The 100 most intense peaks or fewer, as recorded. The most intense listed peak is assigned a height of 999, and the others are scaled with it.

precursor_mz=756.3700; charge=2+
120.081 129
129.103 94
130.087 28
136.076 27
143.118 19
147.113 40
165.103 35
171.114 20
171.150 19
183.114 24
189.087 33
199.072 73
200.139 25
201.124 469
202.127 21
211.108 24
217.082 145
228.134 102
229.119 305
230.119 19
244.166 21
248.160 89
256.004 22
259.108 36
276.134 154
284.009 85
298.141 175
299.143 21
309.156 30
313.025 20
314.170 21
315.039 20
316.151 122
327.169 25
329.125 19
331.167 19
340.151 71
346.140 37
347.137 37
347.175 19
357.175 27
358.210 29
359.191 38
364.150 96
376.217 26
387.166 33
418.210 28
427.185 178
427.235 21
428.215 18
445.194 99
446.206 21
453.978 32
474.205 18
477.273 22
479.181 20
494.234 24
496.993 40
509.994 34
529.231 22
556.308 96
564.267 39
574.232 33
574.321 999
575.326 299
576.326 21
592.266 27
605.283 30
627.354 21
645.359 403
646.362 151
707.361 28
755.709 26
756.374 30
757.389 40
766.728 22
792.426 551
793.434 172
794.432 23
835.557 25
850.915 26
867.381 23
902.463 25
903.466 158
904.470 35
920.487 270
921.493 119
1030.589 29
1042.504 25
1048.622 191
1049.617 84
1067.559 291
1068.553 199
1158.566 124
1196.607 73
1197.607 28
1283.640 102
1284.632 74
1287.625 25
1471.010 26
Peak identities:
  120.081 F immonium
  129.103 y1-H2O
  130.087 y1-NH3
  147.113 y1
  189.087 SE-CO internal
  199.072 SE-H2O internal
  201.124 a2
  202.127 a2 iso1
  211.108 b2-H2O
  217.082 SE internal
  229.119 b2
  230.119 b2 iso1
  248.160 y2
  276.134 FQ internal
  298.141 b3-H2O
  299.143 b3-H2O iso1
  309.156 PTQ-H2O internal
  316.151 b3
  327.169 PTQ internal
  346.140 SEF-H2O internal
  347.175 QFA internal
  358.210 y3-H2O
  359.191 y3-NH3
  364.150 SEF internal
  376.217 y3
  427.185 b4-H2O
  428.215 PTQT internal
  445.194 b4
  477.273 y4
  556.308 y5-H2O
  564.267 a5
  574.321 y5
  575.326 y5 iso1
  576.326 y5 iso2
  592.266 b5
  627.354 y6-H2O
  645.359 y6
  646.362 y6 iso1
  756.374 prec(2+)
  792.426 y7
  793.434 y7 iso1
  794.432 y7 iso2
  867.381 b7
  902.463 y8-H2O
  903.466 y8-NH3
  904.470 y8-NH3 iso1
  920.487 y8
  921.493 y8 iso1
  1067.559 y9
  1068.553 y9 iso1
  1196.607 y10
  1197.607 y10 iso1
  1283.640 y11
  1284.632 y11 iso1
Proposed peptide: DLSEFQFAPTQTK [90%]
Calculated monoisotopic mass: 1510.7304 Da
Error: -3.3 ppm
Share of listed intensity explained: 80%
Backbone bonds with an ion: 11 of 12
Precursor neutral mass: 1510.725 Da
Order not shown by the fragments: D1-L2

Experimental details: Sample species: Homo sapiens. Fragmentation technique: HCD.